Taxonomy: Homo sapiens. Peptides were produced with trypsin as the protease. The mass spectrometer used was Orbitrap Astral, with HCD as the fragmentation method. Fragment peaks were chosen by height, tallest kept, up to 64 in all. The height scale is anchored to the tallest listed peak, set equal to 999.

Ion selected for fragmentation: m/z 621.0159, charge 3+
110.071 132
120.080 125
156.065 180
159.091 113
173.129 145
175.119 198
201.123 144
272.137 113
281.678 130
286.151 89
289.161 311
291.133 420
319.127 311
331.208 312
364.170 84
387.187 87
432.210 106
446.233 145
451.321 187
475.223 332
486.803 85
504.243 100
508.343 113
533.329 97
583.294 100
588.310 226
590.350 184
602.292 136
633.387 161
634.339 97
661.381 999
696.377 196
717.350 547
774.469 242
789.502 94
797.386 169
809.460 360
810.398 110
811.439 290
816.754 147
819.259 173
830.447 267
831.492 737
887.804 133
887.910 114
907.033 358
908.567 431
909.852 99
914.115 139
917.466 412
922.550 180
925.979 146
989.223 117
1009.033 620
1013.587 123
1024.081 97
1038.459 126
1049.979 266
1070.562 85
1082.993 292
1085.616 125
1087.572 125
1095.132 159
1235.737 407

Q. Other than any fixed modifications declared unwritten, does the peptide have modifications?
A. Yes, the peptide is modified: a TMTpro tag on the N-terminus.

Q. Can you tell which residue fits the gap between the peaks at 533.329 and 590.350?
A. Spacing 57.021 -> glycine (G), residue mass 57.021.

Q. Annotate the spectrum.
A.
175.12  y1 +R
289.16  y2 +N
475.22  y4 +GE
588.31  y5 +I
717.35  y6 +E
830.45  y7 +L
917.47  y8 +S
1087.57  y10 +GL
533.33  b2 +[TMTpro]-LD
590.35  b3 +G
661.38  b4 +A
774.47  b5 +L
831.49  b6 +G
272.14  y2-NH3
1070.56  y10-NH3
1013.59  b8-H2O
633.39  a4

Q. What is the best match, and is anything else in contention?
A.
- [TMTpro]-LDGALGLSLEIGENR (99%)

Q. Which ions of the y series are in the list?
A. y1, y2, y4, y5, y6, y7, y8 and y10.